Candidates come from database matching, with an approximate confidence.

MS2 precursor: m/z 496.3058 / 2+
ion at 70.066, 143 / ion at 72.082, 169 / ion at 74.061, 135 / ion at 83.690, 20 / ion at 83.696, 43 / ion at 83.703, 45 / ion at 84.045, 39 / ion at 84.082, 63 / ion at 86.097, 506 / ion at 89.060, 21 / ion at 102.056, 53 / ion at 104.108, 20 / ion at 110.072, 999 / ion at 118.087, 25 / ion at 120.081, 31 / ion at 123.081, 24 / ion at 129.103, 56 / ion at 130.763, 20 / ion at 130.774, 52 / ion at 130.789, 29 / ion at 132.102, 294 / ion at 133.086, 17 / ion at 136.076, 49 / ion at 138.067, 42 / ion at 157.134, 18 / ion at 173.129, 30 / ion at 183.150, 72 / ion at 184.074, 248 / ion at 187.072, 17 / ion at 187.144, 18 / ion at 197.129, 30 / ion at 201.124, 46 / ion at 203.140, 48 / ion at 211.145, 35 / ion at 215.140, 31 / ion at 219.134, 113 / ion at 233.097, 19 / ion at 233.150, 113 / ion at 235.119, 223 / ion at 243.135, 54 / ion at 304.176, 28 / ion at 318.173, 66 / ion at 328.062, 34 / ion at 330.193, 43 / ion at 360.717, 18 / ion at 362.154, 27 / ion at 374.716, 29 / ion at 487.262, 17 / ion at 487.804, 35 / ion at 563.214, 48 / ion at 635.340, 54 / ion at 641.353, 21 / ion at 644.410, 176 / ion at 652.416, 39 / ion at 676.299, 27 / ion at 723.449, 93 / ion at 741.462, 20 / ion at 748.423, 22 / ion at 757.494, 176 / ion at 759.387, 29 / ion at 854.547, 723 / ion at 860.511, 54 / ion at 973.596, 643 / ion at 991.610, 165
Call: HPLARTLAL [0.65]; or HPLLVSGRL [0.30]
Interpreted peaks for the first candidate: 110.072 immonium H | 854.547 y8 | 86.097 immonium L/I | 132.102 y1 | 235.119 b2 | 757.494 y7 | 644.410 y6 | 991.610 precursor | 70.066 immonium P | 74.061 immonium T | 183.150 int. PL-CO | 860.511 b8 | 203.140 y2 | 330.193 b3-H2O | 652.416 int. PLARTL | 211.145 int. PL | 215.140 int. TL | 197.129 int. TL-H2O | 187.144 int. TL-CO

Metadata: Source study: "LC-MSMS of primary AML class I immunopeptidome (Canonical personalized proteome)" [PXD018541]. The sample was obtained from Homo sapiens. The study sought tumor-specific antigens for an anti-leukemia vaccine by deep profiling of MHC class I-presented peptides from primary acute myeloid leukemia samples of 19 patients. Immunopeptidomes were searched against personalized canonical proteomes derived from each patient's RNA sequencing. One patient sample was expanded as a xenograft tumor in immunodeficient mice. Conditions of this sample: material: leukemic blasts; clinical group: acute myeloid leukemia; extract: MHC class I peptides. Protease digestion: not performed. The instrument in this experiment was Q Exactive HF.